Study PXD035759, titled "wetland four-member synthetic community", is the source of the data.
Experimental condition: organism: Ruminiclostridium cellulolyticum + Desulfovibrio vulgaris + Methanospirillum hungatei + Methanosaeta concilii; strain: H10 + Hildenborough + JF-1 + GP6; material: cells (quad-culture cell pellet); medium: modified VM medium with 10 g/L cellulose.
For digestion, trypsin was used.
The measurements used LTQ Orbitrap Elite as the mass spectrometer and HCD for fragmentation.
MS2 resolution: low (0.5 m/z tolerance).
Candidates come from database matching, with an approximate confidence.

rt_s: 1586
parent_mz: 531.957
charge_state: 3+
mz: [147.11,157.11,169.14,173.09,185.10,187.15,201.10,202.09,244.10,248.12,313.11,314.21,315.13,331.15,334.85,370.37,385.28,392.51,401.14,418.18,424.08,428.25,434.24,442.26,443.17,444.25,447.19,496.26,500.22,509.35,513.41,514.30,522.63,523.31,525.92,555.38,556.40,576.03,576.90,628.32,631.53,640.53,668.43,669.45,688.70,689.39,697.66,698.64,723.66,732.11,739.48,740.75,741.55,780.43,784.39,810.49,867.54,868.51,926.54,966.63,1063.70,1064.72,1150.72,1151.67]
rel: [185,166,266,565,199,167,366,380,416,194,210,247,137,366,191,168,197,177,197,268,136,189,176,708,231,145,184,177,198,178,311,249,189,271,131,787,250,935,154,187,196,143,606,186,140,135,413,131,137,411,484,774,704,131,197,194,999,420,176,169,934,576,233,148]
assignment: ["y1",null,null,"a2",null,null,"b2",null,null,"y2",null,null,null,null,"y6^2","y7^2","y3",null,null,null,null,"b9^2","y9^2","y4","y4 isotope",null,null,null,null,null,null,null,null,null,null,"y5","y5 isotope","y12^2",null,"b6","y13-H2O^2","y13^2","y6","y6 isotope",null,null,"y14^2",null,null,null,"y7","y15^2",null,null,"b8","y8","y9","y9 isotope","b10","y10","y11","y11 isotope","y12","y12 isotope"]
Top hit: ISNESPVGAALIGHTK
ID confidence: high, 99%
Matched intensity: 62%
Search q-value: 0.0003
Source protein: Transcription elongation factor GreA (greA, B8I5W3)
Location: 121-136
Taxon: Ruminiclostridium cellulolyticum
Order not shown by the fragments: none